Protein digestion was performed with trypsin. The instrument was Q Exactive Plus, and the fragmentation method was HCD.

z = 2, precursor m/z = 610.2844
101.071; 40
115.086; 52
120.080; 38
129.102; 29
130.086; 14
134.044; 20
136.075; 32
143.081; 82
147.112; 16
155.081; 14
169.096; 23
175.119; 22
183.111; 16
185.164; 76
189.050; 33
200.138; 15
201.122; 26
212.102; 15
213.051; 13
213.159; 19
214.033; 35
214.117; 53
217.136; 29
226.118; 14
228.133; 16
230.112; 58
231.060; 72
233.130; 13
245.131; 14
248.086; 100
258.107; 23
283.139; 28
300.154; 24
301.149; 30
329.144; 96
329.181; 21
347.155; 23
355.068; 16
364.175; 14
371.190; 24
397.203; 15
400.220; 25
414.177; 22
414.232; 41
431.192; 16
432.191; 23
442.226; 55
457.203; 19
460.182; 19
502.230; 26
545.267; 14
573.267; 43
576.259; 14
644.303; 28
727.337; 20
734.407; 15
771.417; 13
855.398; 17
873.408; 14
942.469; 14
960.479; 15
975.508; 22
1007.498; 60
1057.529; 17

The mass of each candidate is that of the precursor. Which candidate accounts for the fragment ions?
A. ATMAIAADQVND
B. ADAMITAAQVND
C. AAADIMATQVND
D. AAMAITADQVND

C fits best. Matches among the b and y ions: 4 for A, 6 for B, 11 for C and 5 for D.

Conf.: 0.99
Ion assignments: 134.044 y1+, 248.086 y2+, 347.155 y3+, 576.259 y5+, 143.081 b2+, 214.117 b3+, 329.144 b4+, 442.226 b5+, 573.267 b6+, 644.303 b7+, 873.408 b9+, 231.060 y2-NH3+, 457.203 y4-H2O+, 727.337 b8-H2O+, 855.398 b9-H2O+, 115.086 a2+, 301.149 a4+, 414.232 a5+, 258.107 int(AAD), 300.154 int(ADI), 329.181 int(TQV), 371.190 int(AADI), 400.220 int(ATQV), 431.192 int(ADIM), 432.191 int(MATQ), 101.071 immonium Q